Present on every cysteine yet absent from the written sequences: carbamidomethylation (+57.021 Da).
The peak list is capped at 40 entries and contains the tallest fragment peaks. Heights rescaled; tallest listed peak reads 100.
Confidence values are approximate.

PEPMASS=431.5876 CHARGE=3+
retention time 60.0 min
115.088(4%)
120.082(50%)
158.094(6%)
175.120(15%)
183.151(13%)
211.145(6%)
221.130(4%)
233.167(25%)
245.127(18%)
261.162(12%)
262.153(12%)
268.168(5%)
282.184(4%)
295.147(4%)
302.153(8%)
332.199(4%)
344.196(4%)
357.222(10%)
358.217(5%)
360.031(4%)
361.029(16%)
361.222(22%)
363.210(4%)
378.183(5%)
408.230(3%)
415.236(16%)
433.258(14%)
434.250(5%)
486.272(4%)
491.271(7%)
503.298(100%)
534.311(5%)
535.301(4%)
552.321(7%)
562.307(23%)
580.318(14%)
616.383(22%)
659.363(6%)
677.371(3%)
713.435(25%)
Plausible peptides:
#1 FLATFPLAAVSR [99%]
Mods: none
Calculated mass: 1291.7289 Da
Intensity explained: 82%
Bonds covered: 8 of 11
Protein match: Receptor-type tyrosine-protein phosphatase U (PTPRU, Q92729)
Species: Homo sapiens
Measured neutral mass: 1291.741 Da
Identified fragments: 503.298 -> y5, 120.082 -> imm F, 233.167 -> a2, 713.435 -> y7, 562.307 -> b5-H2O, 361.222 -> y3, 616.383 -> y6, 245.127 -> y2-NH3, 415.236 -> b4-H2O, 175.120 -> y1, 580.318 -> b5, 183.151 -> int PL-CO, 262.153 -> y2, 261.162 -> b2, 357.222 -> y7^2+, 552.321 -> a5, 211.145 -> int PL, 659.363 -> b6-H2O, 158.094 -> y1-NH3, 358.217 -> int FPL, 344.196 -> y3-NH3, 332.199 -> b3, 282.184 -> int PLA, 486.272 -> y5-NH3, 677.371 -> b6

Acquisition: Species: Homo sapiens. The protease here was trypsin. Ions fragmented via HCD.